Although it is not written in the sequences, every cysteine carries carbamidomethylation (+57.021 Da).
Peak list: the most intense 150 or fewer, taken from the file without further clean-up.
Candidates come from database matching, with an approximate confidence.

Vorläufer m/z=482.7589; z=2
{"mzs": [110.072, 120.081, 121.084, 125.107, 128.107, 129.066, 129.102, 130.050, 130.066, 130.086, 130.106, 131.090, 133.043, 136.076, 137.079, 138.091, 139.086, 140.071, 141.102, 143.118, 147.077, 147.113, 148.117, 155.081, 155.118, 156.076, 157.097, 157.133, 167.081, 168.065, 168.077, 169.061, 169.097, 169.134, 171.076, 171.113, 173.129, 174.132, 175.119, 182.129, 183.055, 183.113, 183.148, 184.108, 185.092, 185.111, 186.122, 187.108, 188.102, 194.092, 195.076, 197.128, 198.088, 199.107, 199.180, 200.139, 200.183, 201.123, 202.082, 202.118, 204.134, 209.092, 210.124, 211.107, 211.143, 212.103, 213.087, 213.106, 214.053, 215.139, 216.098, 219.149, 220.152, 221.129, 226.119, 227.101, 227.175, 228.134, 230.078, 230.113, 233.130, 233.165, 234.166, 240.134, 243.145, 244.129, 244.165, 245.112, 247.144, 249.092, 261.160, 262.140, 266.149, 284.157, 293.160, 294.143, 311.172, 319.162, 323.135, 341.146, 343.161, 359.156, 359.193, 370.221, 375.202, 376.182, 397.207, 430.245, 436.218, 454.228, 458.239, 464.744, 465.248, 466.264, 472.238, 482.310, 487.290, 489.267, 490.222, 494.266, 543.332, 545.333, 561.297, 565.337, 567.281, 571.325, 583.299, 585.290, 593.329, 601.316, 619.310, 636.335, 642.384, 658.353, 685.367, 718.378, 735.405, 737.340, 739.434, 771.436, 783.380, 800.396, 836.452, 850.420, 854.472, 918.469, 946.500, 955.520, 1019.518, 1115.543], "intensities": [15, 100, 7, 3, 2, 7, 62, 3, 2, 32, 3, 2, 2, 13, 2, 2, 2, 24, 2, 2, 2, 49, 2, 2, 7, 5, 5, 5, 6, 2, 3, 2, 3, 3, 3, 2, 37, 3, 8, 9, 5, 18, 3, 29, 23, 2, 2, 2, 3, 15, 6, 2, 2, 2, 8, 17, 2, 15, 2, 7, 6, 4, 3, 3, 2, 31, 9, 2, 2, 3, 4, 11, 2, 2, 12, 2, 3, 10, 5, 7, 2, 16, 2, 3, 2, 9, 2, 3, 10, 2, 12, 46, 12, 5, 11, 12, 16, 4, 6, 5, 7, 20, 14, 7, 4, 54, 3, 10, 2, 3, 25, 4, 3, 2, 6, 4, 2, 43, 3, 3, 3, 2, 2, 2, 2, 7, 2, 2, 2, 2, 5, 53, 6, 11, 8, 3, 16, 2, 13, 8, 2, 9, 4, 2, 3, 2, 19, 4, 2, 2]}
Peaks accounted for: 147.113 [y1 +K], 262.140 [y2 +D], 376.182 [y3 +N], 489.267 [y4 +L], 636.335 [y5 +F], 735.405 [y6 +V], 836.452 [y7 +T], 230.113 [b2 +QT], 129.102 [y1-H2O], 130.086 [y1-NH3], 244.129 [y2-H2O], 245.112 [y2-NH3], 359.156 [y3-NH3], 472.238 [y4-NH3], 619.310 [y5-NH3], 718.378 [y6-NH3], 212.103 [b2-H2O], 213.087 [b2-NH3], 311.172 [b3-H2O], 458.239 [b4-H2O], 571.325 [b5-H2O], 685.367 [b6-H2O], 800.396 [b7-H2O], 202.118 [a2], 173.129 [int(TV-CO)], 183.113 [int(TV-H2O)], 200.139 [int(LN-CO)], 201.123 [int(TV)], 202.082 [int(ND-CO)], 219.149 [int(VF-CO)], 228.134 [int(LN)], 230.078 [int(ND)], 233.165 [int(FL-CO)], 247.144 [int(VF)], 261.160 [int(FL)], 343.161 [int(LND)], 375.202 [int(FLN)], 120.081 [F immonium], 121.084 [F immonium+i], 131.090 [y1-NH3+i], 148.117 [y1+i], 174.132 [int(TV-CO)+i], 213.106 [b2-H2O+i], 220.152 [int(VF-CO)+i], 234.166 [int(FL-CO)+i]
Suggested sequence: QTVFLNDK, near certain
PTMs: none; Calculated monoisotopic mass: 963.5025 Da; Share of listed intensity explained: 61%; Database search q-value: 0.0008; Precursor neutral mass: 963.503 Da

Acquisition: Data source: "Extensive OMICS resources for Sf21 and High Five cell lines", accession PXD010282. Organisms in this study: Spodoptera frugiperda and Trichoplusia ni. Conditions of this sample: strain: Sf21; material: cells; extract: tryptic peptides, high pH reversed-phase prefractionated; method: MaxQuant Andromeda peak list, HCD FTMS. The protein sample was treated with trypsin for digestion. Fragment peaks have been charge-reduced to 1+ wherever their charge could be determined.